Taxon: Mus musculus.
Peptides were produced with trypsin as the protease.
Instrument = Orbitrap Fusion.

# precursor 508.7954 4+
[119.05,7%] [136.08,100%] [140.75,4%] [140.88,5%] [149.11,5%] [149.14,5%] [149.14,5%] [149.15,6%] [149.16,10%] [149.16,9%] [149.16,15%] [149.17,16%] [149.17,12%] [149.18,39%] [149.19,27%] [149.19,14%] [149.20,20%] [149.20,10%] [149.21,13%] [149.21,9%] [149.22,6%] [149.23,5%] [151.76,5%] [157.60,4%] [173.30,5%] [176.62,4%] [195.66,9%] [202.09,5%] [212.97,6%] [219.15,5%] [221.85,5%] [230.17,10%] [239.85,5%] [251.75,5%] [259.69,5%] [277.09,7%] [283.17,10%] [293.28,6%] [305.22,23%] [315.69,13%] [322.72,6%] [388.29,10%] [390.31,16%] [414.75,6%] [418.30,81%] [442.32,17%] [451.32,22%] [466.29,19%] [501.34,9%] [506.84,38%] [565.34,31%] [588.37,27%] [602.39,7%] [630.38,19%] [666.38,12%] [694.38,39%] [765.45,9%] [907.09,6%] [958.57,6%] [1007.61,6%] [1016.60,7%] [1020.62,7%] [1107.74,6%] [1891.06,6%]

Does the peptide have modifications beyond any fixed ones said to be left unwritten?
Yes. Reportable: a TMTpro tag on the N-terminus, oxidation on M2, a TMTpro tag on K7 and a TMTpro tag on K8.

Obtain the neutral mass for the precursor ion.
A neutral mass of 2031.152 Da follows from (m/z − 1.00728) × 4.

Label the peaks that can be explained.
136.08 is Y immonium, 277.09 is internal M[Oxidation]E, 305.22 is intact tag, 390.31 is a1, 418.30 is b1, 442.32 is y2²⁺, 451.32 is y1, 501.34 is b2-CH4SO, 506.84 is y3²⁺, 565.34 is b2, 588.37 is y4²⁺, 630.38 is b3-CH4SO, 666.38 is a3, 694.38 is b3

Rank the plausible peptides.
[TMTpro]-IM[Oxidation]EYYEK[TMTpro]K[TMTpro]
Certainty: confident
Other contenders: none

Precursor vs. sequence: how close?
Referenced to the computed m/z of 508.7956, the error is -0.4 ppm.